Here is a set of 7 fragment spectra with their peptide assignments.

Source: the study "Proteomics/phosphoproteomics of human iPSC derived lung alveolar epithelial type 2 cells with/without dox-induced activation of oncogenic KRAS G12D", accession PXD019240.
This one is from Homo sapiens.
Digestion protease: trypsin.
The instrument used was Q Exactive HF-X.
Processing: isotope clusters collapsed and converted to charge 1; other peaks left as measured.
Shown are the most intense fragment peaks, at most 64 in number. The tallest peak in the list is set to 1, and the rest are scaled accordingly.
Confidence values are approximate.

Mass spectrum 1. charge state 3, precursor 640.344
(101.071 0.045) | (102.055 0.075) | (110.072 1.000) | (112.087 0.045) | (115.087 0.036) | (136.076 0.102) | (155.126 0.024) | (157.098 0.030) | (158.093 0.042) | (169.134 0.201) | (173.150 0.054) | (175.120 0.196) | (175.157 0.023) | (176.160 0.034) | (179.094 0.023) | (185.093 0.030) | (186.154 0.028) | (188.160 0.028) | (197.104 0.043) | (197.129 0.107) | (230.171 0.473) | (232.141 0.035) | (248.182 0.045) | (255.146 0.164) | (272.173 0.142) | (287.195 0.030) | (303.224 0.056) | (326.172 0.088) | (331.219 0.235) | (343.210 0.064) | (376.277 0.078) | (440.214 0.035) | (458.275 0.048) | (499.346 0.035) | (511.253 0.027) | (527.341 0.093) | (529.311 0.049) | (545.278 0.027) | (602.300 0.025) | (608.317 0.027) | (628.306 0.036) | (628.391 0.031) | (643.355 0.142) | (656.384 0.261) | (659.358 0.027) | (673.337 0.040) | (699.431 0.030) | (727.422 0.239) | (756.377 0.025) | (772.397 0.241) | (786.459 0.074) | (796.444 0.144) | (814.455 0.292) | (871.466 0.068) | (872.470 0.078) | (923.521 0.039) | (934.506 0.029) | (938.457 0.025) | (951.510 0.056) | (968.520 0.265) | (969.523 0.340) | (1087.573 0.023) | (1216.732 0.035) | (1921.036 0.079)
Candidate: [TMT6plex]-TPVEASHPVENASVPR
Match confidence: 99%
Other contenders: none in contention
Precursor neutral mass: 1918.010 Da
Peak labels:
102.055	E immonium
110.072	H immonium
112.087	R-NH3 immonium
158.093	y1-NH3
169.134	int. PV-CO
175.120	y1
197.129	int. PV
230.171	whole tag
255.146	y2-NH3
272.173	y2
303.224	a1
326.172	int. PVE
331.219	b1
440.214	int. PVEN
458.275	y4
499.346	a3
511.253	int. PVENA
527.341	b3
529.311	y5
628.391	a4
643.355	y6
656.384	b4
699.431	a5
727.422	b5
772.397	y7
786.459	a6
796.444	b6-H2O
814.455	b6
871.466	y8
923.521	a7
951.510	b7
968.520	y9
1087.573	y10-H2O

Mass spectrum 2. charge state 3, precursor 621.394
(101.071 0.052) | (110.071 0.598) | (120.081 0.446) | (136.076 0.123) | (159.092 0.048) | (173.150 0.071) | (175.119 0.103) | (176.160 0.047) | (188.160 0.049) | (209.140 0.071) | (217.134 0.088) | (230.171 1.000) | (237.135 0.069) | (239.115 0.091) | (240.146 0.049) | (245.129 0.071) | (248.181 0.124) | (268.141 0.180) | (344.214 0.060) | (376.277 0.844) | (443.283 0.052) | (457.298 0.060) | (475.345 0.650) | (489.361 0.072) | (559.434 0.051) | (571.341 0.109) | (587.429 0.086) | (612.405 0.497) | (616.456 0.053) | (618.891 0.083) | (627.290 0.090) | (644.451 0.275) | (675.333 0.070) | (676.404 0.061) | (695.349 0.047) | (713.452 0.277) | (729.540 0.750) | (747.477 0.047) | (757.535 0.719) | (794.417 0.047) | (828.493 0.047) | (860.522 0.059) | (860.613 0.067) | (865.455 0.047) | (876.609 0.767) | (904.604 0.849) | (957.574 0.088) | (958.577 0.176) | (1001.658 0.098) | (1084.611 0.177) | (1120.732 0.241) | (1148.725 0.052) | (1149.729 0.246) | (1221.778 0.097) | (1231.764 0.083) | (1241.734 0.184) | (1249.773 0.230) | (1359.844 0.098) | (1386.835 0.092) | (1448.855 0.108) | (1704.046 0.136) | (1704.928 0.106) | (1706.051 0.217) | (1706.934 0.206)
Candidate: [TMT6plex]-K[TMT6plex]GLFPFTHVK[TMT6plex] at M+1
Match confidence: 99%
Other contenders: none in contention
Precursor neutral mass: 1861.160 Da (M+1 peak)
Peak labels:
110.071	H immonium
120.081	F immonium
209.140	int. HV-CO
217.134	int. FP-CO
230.171	whole tag
237.135	int. HV
239.115	int. TH
245.129	int. FP
376.277	y1
475.345	y2
559.434	a1
587.429	b1
612.405	y3
616.456	a2
644.451	b2
713.452	y4
729.540	a3
757.535	b3
860.522	y5
876.609	a4
904.604	b4
957.574	y6
958.577	y6 isotope
1001.658	b5
1120.732	a6
1148.725	b6
1149.729	b6 isotope
1221.778	a7
1231.764	b7-H2O
1249.773	b7
1386.835	b8

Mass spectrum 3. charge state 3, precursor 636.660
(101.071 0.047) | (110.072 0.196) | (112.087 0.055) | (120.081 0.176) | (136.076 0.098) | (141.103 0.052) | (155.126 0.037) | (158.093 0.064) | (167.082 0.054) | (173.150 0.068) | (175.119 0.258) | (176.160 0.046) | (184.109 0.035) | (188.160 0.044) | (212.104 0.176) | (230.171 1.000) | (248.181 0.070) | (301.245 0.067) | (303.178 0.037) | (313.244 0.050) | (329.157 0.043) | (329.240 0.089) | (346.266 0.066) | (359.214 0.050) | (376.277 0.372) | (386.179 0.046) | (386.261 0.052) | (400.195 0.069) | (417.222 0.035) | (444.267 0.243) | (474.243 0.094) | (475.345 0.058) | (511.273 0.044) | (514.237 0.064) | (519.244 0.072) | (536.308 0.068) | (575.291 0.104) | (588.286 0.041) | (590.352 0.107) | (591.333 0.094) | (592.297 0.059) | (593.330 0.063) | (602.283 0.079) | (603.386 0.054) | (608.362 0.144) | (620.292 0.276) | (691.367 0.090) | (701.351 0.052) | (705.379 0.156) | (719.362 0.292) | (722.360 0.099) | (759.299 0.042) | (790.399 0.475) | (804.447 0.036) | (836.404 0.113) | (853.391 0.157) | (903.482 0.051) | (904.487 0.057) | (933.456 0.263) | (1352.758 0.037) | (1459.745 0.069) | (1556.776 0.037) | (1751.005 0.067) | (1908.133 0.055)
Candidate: [TMT6plex]-EC[Carbamidomethyl]TVALAPNFTANNR at M+1
Match confidence: 99%
Other contenders: none in contention
Precursor neutral mass: 1906.958 Da (M+1 peak)
Peak labels:
112.087	R-NH3 immonium
120.081	F immonium
158.093	y1-NH3
175.119	y1
230.171	whole tag
359.214	b1
386.179	y3-NH3
474.243	y4
519.244	b2
575.291	y5
592.297	a3
602.283	b3-H2O
620.292	b3
691.367	a4
701.351	b4-H2O
719.362	b4
722.360	y6
790.399	b5
836.404	y7
903.482	b6
904.487	b6 isotope
933.456	y8

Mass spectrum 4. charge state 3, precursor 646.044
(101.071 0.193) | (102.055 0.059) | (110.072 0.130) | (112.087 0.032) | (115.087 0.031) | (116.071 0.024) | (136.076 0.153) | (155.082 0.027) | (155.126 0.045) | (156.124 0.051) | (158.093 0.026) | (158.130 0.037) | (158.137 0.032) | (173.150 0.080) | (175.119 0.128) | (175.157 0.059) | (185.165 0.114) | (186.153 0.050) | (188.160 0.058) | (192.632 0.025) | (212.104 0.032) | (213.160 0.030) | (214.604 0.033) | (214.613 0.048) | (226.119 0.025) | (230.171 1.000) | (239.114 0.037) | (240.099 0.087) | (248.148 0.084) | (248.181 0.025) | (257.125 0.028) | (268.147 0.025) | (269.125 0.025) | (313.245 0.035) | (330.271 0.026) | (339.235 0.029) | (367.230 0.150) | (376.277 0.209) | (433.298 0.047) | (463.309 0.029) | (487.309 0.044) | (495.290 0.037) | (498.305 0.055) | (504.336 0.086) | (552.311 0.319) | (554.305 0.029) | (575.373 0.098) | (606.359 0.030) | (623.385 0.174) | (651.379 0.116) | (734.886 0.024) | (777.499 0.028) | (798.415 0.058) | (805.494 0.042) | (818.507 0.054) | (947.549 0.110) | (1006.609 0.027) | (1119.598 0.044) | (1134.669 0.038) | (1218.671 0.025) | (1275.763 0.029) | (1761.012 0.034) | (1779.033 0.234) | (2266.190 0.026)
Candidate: VIERPPLTQQQAAQK[TMT6plex]
Match confidence: 90%
Other contenders: none in contention
Precursor neutral mass: 1935.110 Da
Peak labels:
101.071	Q immonium
102.055	E immonium
112.087	R-NH3 immonium
185.165	a2
213.160	b2
230.171	whole tag
376.277	y1
487.309	y2-NH3
498.305	b4
504.336	y2
575.373	y3
777.499	a7
805.494	b7

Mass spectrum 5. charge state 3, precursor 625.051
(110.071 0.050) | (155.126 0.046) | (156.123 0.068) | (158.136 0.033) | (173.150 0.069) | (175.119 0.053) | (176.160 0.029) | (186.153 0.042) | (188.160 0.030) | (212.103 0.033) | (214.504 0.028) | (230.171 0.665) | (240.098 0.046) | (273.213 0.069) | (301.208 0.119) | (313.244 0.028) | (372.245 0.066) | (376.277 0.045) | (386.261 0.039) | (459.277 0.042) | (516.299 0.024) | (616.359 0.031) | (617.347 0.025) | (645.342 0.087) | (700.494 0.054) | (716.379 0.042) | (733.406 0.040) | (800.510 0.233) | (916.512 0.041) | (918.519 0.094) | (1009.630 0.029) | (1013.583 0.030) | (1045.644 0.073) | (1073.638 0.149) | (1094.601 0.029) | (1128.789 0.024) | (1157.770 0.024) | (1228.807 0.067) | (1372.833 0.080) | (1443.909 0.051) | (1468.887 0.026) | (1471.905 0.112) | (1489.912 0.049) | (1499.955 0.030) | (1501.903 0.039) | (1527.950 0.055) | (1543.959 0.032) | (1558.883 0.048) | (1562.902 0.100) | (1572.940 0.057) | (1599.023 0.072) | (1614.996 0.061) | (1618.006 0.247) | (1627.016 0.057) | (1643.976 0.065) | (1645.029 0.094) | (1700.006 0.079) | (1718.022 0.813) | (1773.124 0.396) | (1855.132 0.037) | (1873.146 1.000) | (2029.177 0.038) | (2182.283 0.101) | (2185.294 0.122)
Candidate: [TMT6plex]-AASGEAK[TMT6plex]PK[Succinyl]VK[TMT6plex]
Match confidence: 85%
Other contenders: none in contention
Precursor neutral mass: 1872.131 Da
Peak labels:
230.171	whole tag
273.213	a1
301.208	b1
372.245	b2
376.277	y1
459.277	b3
516.299	b4
617.347	a5
645.342	b5
716.379	b6
800.510	y4
1045.644	a7
1073.638	b7
1157.770	y5
1228.807	y6
1501.903	y9
1572.940	y10
1873.146	prec

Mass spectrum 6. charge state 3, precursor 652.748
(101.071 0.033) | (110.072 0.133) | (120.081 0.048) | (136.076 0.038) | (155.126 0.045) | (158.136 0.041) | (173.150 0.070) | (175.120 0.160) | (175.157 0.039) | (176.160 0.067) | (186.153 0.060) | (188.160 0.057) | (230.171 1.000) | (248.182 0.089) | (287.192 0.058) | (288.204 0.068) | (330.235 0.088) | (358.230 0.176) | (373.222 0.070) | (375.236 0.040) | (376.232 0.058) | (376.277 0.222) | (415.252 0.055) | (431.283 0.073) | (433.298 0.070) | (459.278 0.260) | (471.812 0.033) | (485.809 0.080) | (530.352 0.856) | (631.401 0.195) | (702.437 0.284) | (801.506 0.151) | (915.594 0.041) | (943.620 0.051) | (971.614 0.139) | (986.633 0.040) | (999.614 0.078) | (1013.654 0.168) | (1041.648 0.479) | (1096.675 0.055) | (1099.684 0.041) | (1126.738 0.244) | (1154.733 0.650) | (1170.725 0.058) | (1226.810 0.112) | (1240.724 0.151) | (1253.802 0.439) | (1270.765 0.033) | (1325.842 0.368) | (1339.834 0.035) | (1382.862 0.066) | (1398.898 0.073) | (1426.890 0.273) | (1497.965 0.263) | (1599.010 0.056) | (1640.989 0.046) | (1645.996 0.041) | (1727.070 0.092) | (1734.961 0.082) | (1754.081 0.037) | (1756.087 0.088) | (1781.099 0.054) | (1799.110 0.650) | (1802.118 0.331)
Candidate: [TMT6plex]-GATPGK[TMT6plex]ALVATPGK[TMT6plex] at M+1
Match confidence: 99%
Other contenders: none in contention
Precursor neutral mass: 1955.222 Da (M+1 peak)
Peak labels:
230.171	whole tag
287.192	b1
330.235	a2
358.230	b2
376.277	y1
431.283	a3
433.298	y2
459.278	b3
485.809	b6++
530.352	y3
631.401	y4
702.437	y5
801.506	y6
1013.654	a7
1041.648	b7
1126.738	a8
1154.733	b8
1253.802	b9

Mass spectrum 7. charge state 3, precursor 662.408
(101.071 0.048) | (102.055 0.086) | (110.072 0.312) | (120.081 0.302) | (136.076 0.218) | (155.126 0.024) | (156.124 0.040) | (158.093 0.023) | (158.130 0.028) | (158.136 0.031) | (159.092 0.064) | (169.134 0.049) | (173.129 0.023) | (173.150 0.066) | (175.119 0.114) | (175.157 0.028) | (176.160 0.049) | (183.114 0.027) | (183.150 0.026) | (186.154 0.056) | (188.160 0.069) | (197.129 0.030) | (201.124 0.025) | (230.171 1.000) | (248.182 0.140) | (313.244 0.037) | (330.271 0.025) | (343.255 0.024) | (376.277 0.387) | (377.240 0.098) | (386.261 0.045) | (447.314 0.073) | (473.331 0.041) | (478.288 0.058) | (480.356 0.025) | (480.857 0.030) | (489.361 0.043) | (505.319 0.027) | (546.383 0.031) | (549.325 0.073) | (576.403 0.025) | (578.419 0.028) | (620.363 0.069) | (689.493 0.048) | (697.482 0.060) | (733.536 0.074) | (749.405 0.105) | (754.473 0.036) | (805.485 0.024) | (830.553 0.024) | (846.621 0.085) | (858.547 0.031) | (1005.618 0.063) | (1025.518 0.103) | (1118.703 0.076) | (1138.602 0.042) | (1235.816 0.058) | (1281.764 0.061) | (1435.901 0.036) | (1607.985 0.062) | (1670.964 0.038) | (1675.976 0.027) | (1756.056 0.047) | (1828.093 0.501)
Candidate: [TMT6plex]-FTAAEFEILK[TMT6plex]K[TMT6plex] at M+1
Match confidence: 99%
Other contenders: none in contention
Precursor neutral mass: 1984.202 Da (M+1 peak)
Peak labels:
102.055	E immonium
120.081	F immonium
230.171	whole tag
376.277	y1
377.240	b1
478.288	b2
480.356	y4++
480.857	y4++ isotope
549.325	b3
620.363	b4
733.536	y2
749.405	b5
846.621	y3
1025.518	b7
1138.602	b8
1235.816	y6
1435.901	y8
1607.985	y10